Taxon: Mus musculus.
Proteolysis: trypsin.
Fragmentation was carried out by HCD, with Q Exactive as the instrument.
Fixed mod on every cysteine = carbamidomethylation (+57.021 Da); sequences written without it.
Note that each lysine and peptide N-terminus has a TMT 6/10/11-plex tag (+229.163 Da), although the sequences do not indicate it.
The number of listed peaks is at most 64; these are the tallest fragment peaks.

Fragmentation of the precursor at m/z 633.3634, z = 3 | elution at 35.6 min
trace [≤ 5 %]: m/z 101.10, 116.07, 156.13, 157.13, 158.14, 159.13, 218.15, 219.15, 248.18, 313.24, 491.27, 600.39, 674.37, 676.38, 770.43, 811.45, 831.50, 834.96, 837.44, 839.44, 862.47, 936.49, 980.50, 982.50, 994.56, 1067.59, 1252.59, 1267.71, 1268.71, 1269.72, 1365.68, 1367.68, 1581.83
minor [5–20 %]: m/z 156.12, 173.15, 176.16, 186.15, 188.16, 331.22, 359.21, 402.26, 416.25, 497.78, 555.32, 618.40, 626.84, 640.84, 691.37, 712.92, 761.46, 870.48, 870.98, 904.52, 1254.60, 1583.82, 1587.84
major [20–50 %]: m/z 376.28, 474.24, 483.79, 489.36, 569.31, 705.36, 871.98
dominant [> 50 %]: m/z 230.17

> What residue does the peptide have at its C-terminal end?
K, lysine.

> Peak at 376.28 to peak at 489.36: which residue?
Difference 113.08, in line with leucine or isoleucine (L/I) (residue mass 113.08).

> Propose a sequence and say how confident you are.
EDKYE[+14.0157]E[+14.0157]EIK - probable

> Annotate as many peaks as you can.
intact tag at 230.17, a1+ at 331.22, b1+ at 359.21, y1+ at 376.28, b3++ at 416.25, b2+ at 474.24, y2+ at 489.36, b4++ at 497.78, b5++ at 569.31, y3-H2O+ at 600.39, y3+ at 618.40, b6++ at 640.84, b7++ at 705.36, y7++ at 712.92, y4+ at 761.46, y8++ at 770.43, b3+ at 831.50, y5+ at 904.52, b4+ at 994.56, y6+ at 1067.59

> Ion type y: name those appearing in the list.
y1, y2, y3, y4, y5, y6, y7 and y8.

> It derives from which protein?
Tropomyosin beta chain (Tpm2, P58774), residues 218 to 226 (not unique: other genes encoding it, 4).

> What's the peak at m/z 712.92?
The signal at m/z 712.92 is annotated y7++: the last 7 residues (KYEEEIK), charge 2+.